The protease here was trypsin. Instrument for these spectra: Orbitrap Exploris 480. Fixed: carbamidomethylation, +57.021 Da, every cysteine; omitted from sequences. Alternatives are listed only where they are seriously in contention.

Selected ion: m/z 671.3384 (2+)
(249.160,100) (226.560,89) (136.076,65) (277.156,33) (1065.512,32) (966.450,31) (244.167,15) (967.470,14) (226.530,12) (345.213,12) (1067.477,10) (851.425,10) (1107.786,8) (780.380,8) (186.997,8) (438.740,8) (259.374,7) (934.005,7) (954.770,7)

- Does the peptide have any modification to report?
  Modifications to report: none.

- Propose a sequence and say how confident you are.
  YIVDANTGYTPK (almost certain)

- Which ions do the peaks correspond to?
  249.16,a2+
136.08,immonium Y
277.16,b2+
1065.51,y10+
966.45,y9+
244.17,y2+
345.21,y3+
851.43,y8+
780.38,y7+

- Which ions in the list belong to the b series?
  b2.

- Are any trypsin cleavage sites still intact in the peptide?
  It has none.

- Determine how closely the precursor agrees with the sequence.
  The error is +0.8 ppm, given a calculated m/z of 671.3379.